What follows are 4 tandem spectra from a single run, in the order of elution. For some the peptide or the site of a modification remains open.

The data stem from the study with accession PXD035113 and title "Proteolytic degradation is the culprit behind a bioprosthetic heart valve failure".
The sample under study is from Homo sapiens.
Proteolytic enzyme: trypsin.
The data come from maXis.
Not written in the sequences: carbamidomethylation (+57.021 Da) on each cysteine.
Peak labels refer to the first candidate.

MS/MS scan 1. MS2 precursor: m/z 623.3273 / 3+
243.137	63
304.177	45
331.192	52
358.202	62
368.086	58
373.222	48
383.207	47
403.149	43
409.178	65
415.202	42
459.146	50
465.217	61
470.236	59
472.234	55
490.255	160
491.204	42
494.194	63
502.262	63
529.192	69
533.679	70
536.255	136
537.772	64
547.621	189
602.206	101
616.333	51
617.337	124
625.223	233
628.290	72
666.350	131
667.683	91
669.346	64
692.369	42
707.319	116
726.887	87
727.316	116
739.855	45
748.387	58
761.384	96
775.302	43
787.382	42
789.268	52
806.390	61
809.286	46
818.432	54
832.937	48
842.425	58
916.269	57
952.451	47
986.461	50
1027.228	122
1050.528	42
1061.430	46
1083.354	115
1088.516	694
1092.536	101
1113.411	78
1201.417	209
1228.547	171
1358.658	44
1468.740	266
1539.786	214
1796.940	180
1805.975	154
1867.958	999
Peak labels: p = 1867.958; y12 = 1468.740; y13 = 1539.786; y16 = 1796.940; y11++ = 666.350; y8++ = 502.262
Best match: AGVTAHTQVLAEERTER [90%]
Monoisotopic mass: 1866.9548 Da | Precursor mass error: +2.8 ppm | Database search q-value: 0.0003 | Source protein: Semaphorin-3B (SEMA3B, Q13214)

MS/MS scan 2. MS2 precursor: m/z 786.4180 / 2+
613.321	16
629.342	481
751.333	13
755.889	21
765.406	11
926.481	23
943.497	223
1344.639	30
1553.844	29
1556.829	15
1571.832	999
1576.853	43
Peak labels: p = 1571.832; y5 = 629.342; b8 = 943.497; b8-NH3 = 926.481
Best match: TRRVDTVDPPYPR [60%]

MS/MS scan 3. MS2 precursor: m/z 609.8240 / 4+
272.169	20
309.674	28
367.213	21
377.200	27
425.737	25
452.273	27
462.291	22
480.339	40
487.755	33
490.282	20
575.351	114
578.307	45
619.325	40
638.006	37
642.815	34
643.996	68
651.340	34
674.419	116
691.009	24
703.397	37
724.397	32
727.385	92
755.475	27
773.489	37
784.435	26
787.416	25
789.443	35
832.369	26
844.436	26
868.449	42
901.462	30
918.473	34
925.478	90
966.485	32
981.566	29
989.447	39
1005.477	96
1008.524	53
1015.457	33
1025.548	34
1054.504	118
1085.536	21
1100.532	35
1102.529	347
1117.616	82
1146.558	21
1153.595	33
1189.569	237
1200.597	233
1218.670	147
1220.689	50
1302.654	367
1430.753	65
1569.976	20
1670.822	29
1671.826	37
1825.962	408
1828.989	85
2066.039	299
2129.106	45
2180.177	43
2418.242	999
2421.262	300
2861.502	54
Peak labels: y11 = 1302.654; y9 = 1102.529; y10 = 1189.569; y8 = 1005.477; y18+++ = 727.385; b9-NH3 = 1117.616; y16+++ = 643.996; y12 = 1430.753; b18-H2O = 2129.106; b5-NH3 = 619.325; y14-NH3 iso1 = 1671.826; y11-H2O++ = 642.815; y14-NH3 = 1670.822; b5-H2O++ = 309.674; y14++ = 844.436; b4-NH3 = 490.282
Best match: QKLHELQEKLSPLGEEMRDR [90%]
Monoisotopic mass: 2435.2591 Da | Precursor mass error: +3.2 ppm | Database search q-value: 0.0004 | Source protein: Apolipoprotein A-I (APOA1, P02647)

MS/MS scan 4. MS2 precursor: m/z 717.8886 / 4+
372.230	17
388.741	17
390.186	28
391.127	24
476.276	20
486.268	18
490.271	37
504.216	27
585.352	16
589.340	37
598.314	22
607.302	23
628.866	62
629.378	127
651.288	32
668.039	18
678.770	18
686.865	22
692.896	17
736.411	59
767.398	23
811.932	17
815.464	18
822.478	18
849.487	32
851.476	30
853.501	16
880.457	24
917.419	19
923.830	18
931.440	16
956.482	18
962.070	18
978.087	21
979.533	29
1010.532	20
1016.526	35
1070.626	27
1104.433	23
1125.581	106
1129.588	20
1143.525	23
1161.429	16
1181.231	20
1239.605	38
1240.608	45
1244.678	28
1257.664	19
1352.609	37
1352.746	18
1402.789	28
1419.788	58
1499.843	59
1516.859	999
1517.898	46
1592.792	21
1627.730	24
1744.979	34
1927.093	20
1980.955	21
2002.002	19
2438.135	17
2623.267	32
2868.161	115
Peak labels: y13 = 1516.859; b9 = 1125.581; y11++ = 628.866; y13-NH3 = 1499.843; b6 = 736.411; y12 = 1419.788; b10 iso1 = 1240.608; b10 = 1239.605; b4 = 490.271; b5 = 589.340; b7 = 849.487; y12-NH3 = 1402.789; internal LEM[Oxidation]N = 504.216; y9 = 1070.626; internal EM[Oxidation]N = 391.127; y17++ = 1010.532; y7 = 815.464; y23+++ = 923.830; y10++ = 585.352
Best match: VFKDVFLEM[Oxidation]NIPYSVVRGEQIQLK [99%]
Monoisotopic mass: 2867.5255 Da | Precursor mass error: -0.1 ppm | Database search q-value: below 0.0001 | Source protein: Complement C5 (C5, P01031)